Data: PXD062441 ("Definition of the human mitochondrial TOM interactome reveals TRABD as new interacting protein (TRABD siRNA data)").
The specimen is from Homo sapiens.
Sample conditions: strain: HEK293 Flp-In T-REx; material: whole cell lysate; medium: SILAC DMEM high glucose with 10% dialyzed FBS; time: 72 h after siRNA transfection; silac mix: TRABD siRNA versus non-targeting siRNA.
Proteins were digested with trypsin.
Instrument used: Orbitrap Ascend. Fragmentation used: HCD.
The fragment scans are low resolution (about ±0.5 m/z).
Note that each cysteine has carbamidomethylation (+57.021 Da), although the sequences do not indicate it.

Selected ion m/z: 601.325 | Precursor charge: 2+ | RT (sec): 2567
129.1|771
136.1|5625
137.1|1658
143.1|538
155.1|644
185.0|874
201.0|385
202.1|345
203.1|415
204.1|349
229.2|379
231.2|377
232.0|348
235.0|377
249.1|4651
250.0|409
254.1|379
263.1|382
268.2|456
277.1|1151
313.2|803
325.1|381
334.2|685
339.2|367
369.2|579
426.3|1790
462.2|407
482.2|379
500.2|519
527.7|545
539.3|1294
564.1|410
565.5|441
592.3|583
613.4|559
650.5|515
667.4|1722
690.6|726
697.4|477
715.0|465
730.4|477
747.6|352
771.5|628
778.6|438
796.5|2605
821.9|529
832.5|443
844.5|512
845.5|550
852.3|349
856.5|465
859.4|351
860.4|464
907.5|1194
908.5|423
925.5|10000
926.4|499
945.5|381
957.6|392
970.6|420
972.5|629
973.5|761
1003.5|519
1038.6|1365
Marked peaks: y1 at 185.0, y2 at 313.2, y3 at 426.3, y4 at 539.3, y5 at 667.4, y6 at 796.5, y7 at 925.5, y8 at 1038.6, b2 at 277.1, y7-H2O at 907.5, a2 at 249.1, precursor-H2O^2+ at 592.3, y7 M+1 at 926.4
Putative peptide: YIEEQLLQR(+10) [99%]
Modified residues: a heavy SILAC label on R9
Formula: C47[13C]6H86N10[15N]4O17
Monoisotopic mass: 1200.6378 Da
Share of listed intensity explained: 48%
Backbone bonds with an ion: 8 of 8
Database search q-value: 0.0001
Residues the ladder does not order: none